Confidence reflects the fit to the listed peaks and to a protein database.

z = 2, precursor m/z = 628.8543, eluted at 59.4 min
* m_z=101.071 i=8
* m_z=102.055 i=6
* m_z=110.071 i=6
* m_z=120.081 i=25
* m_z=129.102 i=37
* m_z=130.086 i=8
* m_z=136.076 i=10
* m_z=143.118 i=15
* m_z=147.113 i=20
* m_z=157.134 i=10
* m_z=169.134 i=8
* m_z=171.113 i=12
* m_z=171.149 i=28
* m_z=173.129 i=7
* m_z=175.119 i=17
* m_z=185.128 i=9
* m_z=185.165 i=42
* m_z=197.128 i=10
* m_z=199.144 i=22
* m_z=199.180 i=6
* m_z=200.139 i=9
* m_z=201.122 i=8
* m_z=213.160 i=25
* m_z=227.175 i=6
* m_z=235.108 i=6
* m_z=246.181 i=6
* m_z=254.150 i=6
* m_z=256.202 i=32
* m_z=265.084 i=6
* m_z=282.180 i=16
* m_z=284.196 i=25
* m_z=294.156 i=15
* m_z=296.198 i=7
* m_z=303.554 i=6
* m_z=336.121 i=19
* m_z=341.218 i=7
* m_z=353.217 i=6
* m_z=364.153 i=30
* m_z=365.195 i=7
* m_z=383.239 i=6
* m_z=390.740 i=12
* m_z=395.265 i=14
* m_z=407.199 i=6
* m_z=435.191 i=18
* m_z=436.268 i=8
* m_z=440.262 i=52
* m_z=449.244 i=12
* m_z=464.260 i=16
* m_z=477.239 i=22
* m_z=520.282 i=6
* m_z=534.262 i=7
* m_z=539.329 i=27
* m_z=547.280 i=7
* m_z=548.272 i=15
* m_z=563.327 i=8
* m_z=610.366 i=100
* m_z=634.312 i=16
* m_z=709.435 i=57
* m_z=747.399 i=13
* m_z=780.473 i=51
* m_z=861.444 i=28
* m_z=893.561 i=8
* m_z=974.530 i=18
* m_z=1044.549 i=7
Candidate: VLC[+47.9847]LAVAVGHVK
Posterior probability: 90%
PTMs: trioxidation on C3
Intensity explained: 64%
Bond coverage: 10 of 11
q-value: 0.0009
Residues the ladder does not order: V1-L2
Labelled peaks: imm(H) (110.071); y1-H2O (129.102); y1-NH3 (130.086); AV-CO internal (143.118); y1 (147.113); LA-CO internal (157.134); AV internal (171.113); LA internal (185.128); a2 (185.165); b2 (213.160); y2 (246.181); LC[+47.9847] internal (265.084); LAV internal (284.196); VGH internal (294.156); C[+47.9847]LA internal (336.121); AVAV internal (341.218); b3 (364.153); AVGH internal (365.195); y3 (383.239); y8++ (390.740); C[+47.9847]LAV internal (435.191); y4 (440.262); a4 (449.244); b4 (477.239); a5 (520.282); y5 (539.329); b5 (548.272); y6 (610.366); y7 (709.435); y8 (780.473); y9 (893.561); y10 (1044.549)

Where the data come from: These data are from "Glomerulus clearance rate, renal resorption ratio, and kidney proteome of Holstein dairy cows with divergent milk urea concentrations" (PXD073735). Sample source (organism): Bos taurus. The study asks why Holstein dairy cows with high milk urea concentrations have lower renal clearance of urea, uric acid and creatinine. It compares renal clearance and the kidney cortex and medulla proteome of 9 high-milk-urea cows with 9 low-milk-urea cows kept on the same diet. Sample details: strain: German Holstein; material: kidney cortex and medulla; medium: total mixed ration, 15% crude protein. The peptides result from digestion with trypsin. Measured on Q Exactive HF.